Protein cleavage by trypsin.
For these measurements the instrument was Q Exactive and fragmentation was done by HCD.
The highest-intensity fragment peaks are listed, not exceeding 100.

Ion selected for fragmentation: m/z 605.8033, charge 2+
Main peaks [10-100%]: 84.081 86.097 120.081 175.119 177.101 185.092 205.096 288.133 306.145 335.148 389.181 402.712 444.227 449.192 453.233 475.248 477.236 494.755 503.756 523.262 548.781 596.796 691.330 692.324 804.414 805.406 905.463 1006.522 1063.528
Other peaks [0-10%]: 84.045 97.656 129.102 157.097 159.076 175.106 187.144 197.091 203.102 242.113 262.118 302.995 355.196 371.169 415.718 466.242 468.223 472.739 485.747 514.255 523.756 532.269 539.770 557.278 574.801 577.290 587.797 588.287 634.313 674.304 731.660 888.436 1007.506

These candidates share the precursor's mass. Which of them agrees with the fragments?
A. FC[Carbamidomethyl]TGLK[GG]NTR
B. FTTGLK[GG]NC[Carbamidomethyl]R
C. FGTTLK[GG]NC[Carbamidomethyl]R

FGTTLK[GG]NC[Carbamidomethyl]R, choice C. Matched b and y ions: 4 for A, 8 for B and 13 for C.

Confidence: firm
Peak labels: 175.119 y(1) +R, 335.148 y(2) +C[Carbamidomethyl], 449.192 y(3) +N, 691.330 y(4) +K[GG], 804.414 y(5) +L, 402.712 y(5)(2+), 905.463 y(6) +T, 453.233 y(6)(2+), 503.756 y(7)(2+) +T, 1063.528 y(8) +G, 532.269 y(8)(2+), 205.096 b(2) +FG, 306.145 b(3) +T, 674.304 y(4)-NH3, 888.436 y(6)-NH3, 444.227 y(6)-H2O(2+), 494.755 y(7)-H2O(2+), 523.262 y(8)-H2O(2+), 523.756 y(8)-NH3(2+), 288.133 b(3)-H2O, 389.181 b(4)-H2O, 177.101 a(2), 596.796 precursor-H2O(2+), 159.076 int(GT), 175.106 int(TT-CO), 185.092 int(TT-H2O), 203.102 int(TT), 86.097 imm(L/I), 120.081 imm(F)